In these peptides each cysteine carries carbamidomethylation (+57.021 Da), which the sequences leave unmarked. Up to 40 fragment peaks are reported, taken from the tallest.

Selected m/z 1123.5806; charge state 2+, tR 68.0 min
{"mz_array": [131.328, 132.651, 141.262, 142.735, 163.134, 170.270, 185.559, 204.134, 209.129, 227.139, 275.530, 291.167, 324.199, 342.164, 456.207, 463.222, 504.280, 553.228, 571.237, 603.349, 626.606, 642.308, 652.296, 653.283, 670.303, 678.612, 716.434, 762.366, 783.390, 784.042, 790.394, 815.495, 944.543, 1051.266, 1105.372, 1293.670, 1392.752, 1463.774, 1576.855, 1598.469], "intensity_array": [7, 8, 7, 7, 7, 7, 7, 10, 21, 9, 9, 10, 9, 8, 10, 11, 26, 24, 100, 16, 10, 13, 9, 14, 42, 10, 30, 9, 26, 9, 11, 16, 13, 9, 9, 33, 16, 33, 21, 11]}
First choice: (+42.01)-LADNDVIAVDAYEVLVNVSGK, probability 80%
Measured neutral mass: 2245.147 Da
Annotated peaks:
571.237 → b5
670.303 → b6
1293.670 → y12
1463.774 → y14
716.434 → y7
783.390 → b7
504.280 → y5
553.228 → b5-H2O
209.129 → b2-H2O
1576.855 → y15
1392.752 → y13
815.495 → y8
603.349 → y6
653.283 → b6-NH3
642.308 → a6
944.543 → y9
463.222 → int(AYEV)
204.134 → y2
456.207 → b4
291.167 → y3
652.296 → b6-H2O
227.139 → b2
342.164 → b3

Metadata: organism=Prevotella intermedia ATCC 25611 = DSM 20706. The sample: strain: ATCC 25611. The digestion used trypsin. The spectra were recorded on Orbitrap Fusion Lumos.